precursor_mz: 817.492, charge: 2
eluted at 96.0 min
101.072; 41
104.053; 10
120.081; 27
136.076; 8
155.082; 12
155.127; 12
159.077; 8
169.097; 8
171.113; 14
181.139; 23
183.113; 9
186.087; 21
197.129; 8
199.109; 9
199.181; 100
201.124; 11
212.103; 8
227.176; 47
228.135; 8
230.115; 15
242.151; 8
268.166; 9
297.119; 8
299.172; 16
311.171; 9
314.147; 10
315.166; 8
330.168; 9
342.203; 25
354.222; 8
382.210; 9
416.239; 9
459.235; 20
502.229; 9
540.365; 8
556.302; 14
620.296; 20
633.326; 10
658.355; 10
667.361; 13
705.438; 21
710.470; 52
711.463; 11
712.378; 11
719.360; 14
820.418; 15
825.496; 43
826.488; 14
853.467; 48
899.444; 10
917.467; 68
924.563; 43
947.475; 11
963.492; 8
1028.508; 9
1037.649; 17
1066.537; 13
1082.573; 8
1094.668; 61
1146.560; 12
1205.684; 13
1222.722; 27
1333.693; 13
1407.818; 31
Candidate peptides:
1) LIGQQGLVDGLFLVR(+6)	high
Chemical formula: C69[13C]6H126N20O20; Cleavages seen: 9 of 14; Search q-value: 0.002; From protein: Growth factor receptor-bound protein 7 (GRB7, Q14451); Measured neutral mass: 1632.969 Da; Stretches of unproven order: G3-Q4, G10-L11, F12-V14
Assignments:
- 199.181: a2
- 1094.668: y10
- 710.470: y6
- 227.176: b2
- 825.496: y7
- 924.563: y8
- 101.072: imm. Q
- 1407.818: y13
- 1222.722: y11
- 120.081: imm. F
- 181.139: y1
- 186.087: internal GQ
- 1037.649: y9
- 299.172: internal IGQ
- 171.113: internal IG
- 314.147: internal GQQ
- 540.365: y4

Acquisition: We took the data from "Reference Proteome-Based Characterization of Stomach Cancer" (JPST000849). Source species: Homo sapiens. Experimental condition: strain: SNU-1; material: cells; health: stomach cancer; fraction: fraction 7. The digesting enzyme was trypsin. Which instrument and fragmentation? Q Exactive and HCD.